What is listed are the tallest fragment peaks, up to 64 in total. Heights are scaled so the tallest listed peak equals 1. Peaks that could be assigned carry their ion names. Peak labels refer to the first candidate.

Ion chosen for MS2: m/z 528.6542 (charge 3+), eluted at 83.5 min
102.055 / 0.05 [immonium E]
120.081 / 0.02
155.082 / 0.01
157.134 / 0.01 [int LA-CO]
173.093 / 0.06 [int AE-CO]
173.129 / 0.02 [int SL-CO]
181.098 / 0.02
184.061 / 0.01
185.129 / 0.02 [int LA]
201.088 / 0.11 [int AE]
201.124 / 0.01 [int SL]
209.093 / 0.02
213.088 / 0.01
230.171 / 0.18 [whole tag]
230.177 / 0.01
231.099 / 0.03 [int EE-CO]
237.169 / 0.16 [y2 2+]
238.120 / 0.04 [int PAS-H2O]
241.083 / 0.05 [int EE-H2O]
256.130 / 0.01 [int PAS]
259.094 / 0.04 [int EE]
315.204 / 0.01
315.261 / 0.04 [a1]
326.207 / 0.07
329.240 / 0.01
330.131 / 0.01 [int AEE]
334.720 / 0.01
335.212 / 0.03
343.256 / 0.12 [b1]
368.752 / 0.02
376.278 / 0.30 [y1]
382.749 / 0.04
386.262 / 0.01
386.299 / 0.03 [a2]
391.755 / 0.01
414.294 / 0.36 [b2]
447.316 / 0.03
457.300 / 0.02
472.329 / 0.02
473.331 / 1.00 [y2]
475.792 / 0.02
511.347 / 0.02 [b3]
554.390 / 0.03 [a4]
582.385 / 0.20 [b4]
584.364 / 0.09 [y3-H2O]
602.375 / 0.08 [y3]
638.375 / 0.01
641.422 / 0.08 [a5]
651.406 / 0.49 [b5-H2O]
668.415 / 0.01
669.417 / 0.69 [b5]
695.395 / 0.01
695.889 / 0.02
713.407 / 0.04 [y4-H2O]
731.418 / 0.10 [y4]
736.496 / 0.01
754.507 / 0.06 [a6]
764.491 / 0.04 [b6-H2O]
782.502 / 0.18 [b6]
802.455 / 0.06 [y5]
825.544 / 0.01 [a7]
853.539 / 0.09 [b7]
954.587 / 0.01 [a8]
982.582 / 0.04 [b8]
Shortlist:
#1 (tmt)-LAPASLAEEPK(tmt), probability 99%
Modified residues: a TMT 6/10/11-plex tag on the N-terminus and a TMT 6/10/11-plex tag on K11
Formula: C66[13C]8H124N14[15N]2O21
Share of listed intensity explained: 91%
Bond coverage: 10 of 10
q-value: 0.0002
Source protein: GTP cyclohydrolase 1 type 2 homolog (Dhaf_4214, B8FTX9)
Protein positions: 276-286
Observed mass: 1582.941 Da
Residues whose order the peaks leave open: none

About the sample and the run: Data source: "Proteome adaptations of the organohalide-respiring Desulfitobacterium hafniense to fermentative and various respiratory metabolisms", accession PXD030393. Species sampled: Desulfitobacterium hafniense DCB-2. Experimental condition: strain: DCB-2; material: cells; extract: OFF-Gel peptide fraction; fraction: 02. The digesting enzyme was trypsin. The instrument in this experiment was Orbitrap Fusion Lumos; ions were fragmented by HCD.